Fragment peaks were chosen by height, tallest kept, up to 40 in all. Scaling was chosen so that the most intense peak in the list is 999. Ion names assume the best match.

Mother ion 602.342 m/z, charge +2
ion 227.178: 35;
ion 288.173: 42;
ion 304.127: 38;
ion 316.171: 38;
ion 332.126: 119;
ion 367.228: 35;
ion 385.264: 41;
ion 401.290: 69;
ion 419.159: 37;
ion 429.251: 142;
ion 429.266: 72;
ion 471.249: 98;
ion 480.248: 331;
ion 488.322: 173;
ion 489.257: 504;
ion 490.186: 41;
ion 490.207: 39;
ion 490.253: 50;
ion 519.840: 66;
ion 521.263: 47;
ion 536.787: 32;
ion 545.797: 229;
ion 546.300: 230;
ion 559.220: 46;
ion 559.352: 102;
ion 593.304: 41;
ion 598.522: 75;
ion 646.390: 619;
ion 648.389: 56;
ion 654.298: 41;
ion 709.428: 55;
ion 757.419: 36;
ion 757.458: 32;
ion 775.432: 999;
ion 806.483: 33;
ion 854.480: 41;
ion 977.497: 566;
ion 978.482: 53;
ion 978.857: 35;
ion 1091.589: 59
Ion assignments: 401.290 [y3] | 488.322 [y4] | 559.352 [y5] | 646.390 [y6] | 775.432 [y7] | 977.497 [y8] | 489.257 [y8++] | 545.797 [y9++] | 227.178 [b2] | 429.251 [b3] | 757.419 [y7-H2O] | 480.248 [y8-H2O++] | 536.787 [y9-H2O++] | 332.126 [int W[Oxidation]E] | 419.159 [int W[Oxidation]ES] | 546.300 [y9++ 13C]
Ranking:
#1 ILW[Oxidation]ESASLLR (prob. 0.90)
PTMs: oxidation on W3; Bond coverage: 7 of 9; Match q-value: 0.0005; Protein: Complement C3 (C3, Q2UVX4)

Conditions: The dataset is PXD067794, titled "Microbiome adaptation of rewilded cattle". Sample origin: Bos taurus. Conditions of this sample: material: feces; setting: rewilded free-ranging herd, forest and coastal foraging; extract: microbial cell protein, in-gel tryptic digest. Cleaved with trypsin. Data acquired on timsTOF Pro.